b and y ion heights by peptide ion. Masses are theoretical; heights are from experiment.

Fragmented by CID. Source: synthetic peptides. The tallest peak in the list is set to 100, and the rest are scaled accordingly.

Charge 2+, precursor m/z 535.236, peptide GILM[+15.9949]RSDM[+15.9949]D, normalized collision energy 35
171.1128 : 3 "b2"
281.0802 : 11 "y2"
284.1969 : 5 "b3"
396.1071 : 8 "y3"
431.2323 : 9 "b4"
450.1835 : 100 "y7^2"
468.7175 : 61 "b8^2"
483.1392 : 9 "y4"
506.7255 : 4 "y8^2"
587.3334 : 13 "b5"
639.2403 : 16 "y5"
674.3654 : 11 "b6"
786.2757 : 23 "y6"
789.3923 : 17 "b7"
899.3597 : 24 "y7"

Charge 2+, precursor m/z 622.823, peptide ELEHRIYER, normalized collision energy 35
175.1190 : 2 "y1"
304.1616 : 2 "y2"
437.2381 : 100 "y6^2"
467.2249 : 6 "y3"
471.2456 : 2 "b7^2"
501.7594 : 4 "y7^2"
509.2354 : 1 "b4"
535.7669 : 3 "b8^2"
558.3015 : 37 "y8^2"
580.3090 : 14 "y4"
665.3365 : 4 "b5"
736.4100 : 1 "y5"
778.4206 : 2 "b6"
941.4839 : 6 "b7"
1070.5265 : 28 "b8"

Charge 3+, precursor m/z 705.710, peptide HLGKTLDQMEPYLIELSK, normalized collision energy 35
234.1448 : 2 "y2"
251.1503 : 12 "b2"
347.2289 : 5 "y3"
351.7234 : 1 "y6^2"
383.2163 : 12 "b7^2"
436.2667 : 1 "b4"
447.2456 : 4 "b8^2"
476.2715 : 12 "y4"
481.7815 : 21 "y8^2"
512.7659 : 10 "b9^2"
577.2872 : 18 "b10^2"
589.3555 : 10 "y5"
625.8135 : 5 "b11^2"
650.3984 : 5 "b6"
675.8523 : 2 "y11^2"
763.8872 : 12 "b13^2"
765.4254 : 14 "b7"
820.4293 : 7 "b14^2"
840.4316 : 1 "y14^2"
865.5029 : 7 "y7"
884.9506 : 13 "b15^2"
893.4839 : 5 "b8"
904.4791 : 4 "y15^2"
932.9899 : 58 "y16^2"
941.4926 : 5 "b16^2"
962.5557 : 100 "y8"
985.0086 : 2 "b17^2"
989.5319 : 23 "y17^2"
1024.5244 : 4 "b9"
1091.5983 : 20 "y9"
1153.5670 : 14 "b10"
1222.6388 : 6 "y10"
1350.6974 : 5 "y11"

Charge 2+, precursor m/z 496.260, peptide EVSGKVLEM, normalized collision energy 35
150.0583 : 46 "y1"
229.1183 : 25 "b2"
279.1009 : 77 "y2"
357.2133 : 2 "b7^2"
373.1718 : 13 "b4"
382.2046 : 100 "y7^2"
392.1850 : 19 "y3"
421.7346 : 6 "b8^2"
431.7388 : 4 "y8^2"
600.3351 : 4 "b6"
619.3484 : 10 "y5"
676.3698 : 25 "y6"
713.4192 : 19 "b7"
763.4019 : 88 "y7"
842.4618 : 21 "b8"

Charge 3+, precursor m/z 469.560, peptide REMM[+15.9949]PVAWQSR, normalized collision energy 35
175.1190 : 3 "y1"
262.1510 : 17 "y2"
282.6171 : 2 "b4^2"
288.6481 : 21 "y4^2"
324.1666 : 44 "y5^2"
331.1435 : 29 "b5^2"
373.7008 : 3 "y6^2"
380.6777 : 51 "b6^2"
390.2096 : 32 "y3"
416.1962 : 81 "b7^2"
417.1915 : 7 "b3"
422.2272 : 23 "y7^2"
495.7449 : 2 "y8^2"
509.2359 : 46 "b8^2"
564.2269 : 48 "b4"
573.2651 : 22 "b9^2"
576.2889 : 66 "y4"
616.7812 : 8 "b10^2"
647.3260 : 100 "y5"
661.2796 : 1 "b5"
746.3944 : 5 "y6"
760.3480 : 35 "b6"
831.3851 : 19 "b7"
843.4471 : 4 "y7"

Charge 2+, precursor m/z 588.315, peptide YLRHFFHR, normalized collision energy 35
175.1190 : 17 "y1"
277.1547 : 8 "b2"
285.6610 : 4 "b4^2"
303.6610 : 3 "y4^2"
312.1779 : 7 "y2"
359.1952 : 2 "b5^2"
372.1904 : 6 "y5^2"
432.7294 : 6 "b6^2"
433.2558 : 27 "b3"
450.2410 : 8 "y6^2"
459.2463 : 14 "y3"
501.2589 : 23 "b7^2"
506.7830 : 11 "y7^2"
570.3147 : 100 "b4"
606.3147 : 14 "y4"
717.3831 : 9 "b5"
743.3736 : 67 "y5"
864.4515 : 26 "b6"
899.4747 : 3 "y6"
1001.5104 : 81 "b7"
1012.5588 : 2 "y7"

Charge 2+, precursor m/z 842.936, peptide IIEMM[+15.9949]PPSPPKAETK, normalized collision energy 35
248.1605 : 2 "y2"
356.2180 : 5 "b3"
385.7240 : 1 "y7^2"
429.2400 : 2 "y8^2"
448.2402 : 4 "y4"
477.7664 : 2 "y9^2"
487.2585 : 8 "b4"
526.2928 : 8 "y10^2"
576.3351 : 1 "y5"
599.8105 : 10 "y11^2"
619.3196 : 3 "b11^2"
634.2939 : 15 "b5"
654.8381 : 3 "b12^2"
665.3307 : 9 "y12^2"
673.3879 : 2 "y6"
719.3594 : 1 "b13^2"
729.8520 : 15 "y13^2"
731.3466 : 8 "b6"
769.8833 : 5 "b14^2"
770.4407 : 21 "y7"
786.3940 : 8 "y14^2"
828.3994 : 3 "b7"
857.4727 : 2 "y8"
915.4315 : 5 "b8"
954.5255 : 8 "y9"
1051.5782 : 100 "y10"
1198.6136 : 8 "y11"
1308.6691 : 1 "b12"
1329.6542 : 1 "y12"
1437.7117 : 7 "b13"
1458.6967 : 2 "y13"
1538.7593 : 2 "b14"

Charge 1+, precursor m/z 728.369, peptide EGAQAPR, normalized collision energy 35
258.1085 : 1 "b3"
272.1717 : 9 "y2"
343.2088 : 3 "y3"
386.1670 : 1 "b4"
457.2041 : 8 "b5"
471.2674 : 2 "y4"
542.3045 : 3 "y5"
554.2569 : 1 "b6"
599.3260 : 100 "y6"

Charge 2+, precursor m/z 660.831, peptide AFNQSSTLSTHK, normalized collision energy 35
219.1128 : 6 "b2"
284.1717 : 5 "y2"
333.1557 : 6 "b3"
385.2194 : 10 "y3"
430.7273 : 2 "y8^2"
461.2143 : 18 "b4"
472.2514 : 40 "y4"
494.7565 : 4 "y9^2"
548.2463 : 14 "b5"
551.7780 : 99 "y10^2"
585.3355 : 17 "y5"
587.7780 : 3 "b11^2"
625.3122 : 27 "y11^2"
635.2784 : 6 "b6"
686.3832 : 21 "y6"
736.3260 : 3 "b7"
773.4152 : 48 "y7"
849.4101 : 7 "b8"
860.4472 : 100 "y8"
936.4421 : 3 "b9"
988.5058 : 23 "y9"
1037.4899 : 1 "b10"
1102.5487 : 20 "y10"
1174.5487 : 14 "b11"